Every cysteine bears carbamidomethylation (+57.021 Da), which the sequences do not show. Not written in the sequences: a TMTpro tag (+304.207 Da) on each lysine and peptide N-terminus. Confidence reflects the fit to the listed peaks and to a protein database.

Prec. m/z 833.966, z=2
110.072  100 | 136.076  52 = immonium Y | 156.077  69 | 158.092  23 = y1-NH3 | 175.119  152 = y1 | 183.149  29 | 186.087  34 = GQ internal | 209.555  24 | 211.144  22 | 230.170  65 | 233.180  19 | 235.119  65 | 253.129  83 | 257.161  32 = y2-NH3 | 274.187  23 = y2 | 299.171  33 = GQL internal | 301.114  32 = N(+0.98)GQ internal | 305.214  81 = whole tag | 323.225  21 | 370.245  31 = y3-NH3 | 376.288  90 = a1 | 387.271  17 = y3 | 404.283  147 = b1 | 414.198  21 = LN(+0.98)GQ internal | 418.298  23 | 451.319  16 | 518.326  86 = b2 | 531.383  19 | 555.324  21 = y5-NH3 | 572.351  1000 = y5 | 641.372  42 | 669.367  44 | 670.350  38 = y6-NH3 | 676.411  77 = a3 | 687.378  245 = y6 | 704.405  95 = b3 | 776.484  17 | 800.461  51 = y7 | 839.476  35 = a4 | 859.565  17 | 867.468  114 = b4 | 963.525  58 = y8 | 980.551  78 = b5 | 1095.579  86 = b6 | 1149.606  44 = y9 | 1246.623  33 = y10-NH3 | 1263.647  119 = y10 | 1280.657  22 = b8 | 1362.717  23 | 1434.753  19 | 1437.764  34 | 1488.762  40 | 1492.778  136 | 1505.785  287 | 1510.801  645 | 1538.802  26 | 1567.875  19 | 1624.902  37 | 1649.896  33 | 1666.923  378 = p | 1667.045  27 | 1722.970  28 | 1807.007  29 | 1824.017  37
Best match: VNWYLN(+0.98)GQLVR (very strong)
Modifications: deamidation on N6
Molecular formula: C71[13C]7H120N18[15N]2O20
Calculated mass: 1665.9163 Da
Bonds covered: 9 of 10
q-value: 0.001
From protein: Titin (TTN, A0A9F5I8Y1)
Position in protein: 1852-1862
Protein's organism: Python bivittatus
Neutral mass: 1665.917 Da
Stretches of unproven order: G7-Q8

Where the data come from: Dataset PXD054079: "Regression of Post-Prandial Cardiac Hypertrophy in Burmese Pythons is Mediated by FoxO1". Sample origin: Python bivittatus. Recorded for this sample: material: heart ventricle tissue; mixed: pooled feeding timepoints (TMT multiplex). Proteolysis was carried out with trypsin. The instrument used was Q Exactive HF-X. Fragments with a clear isotope pattern were recalculated as singly charged ions.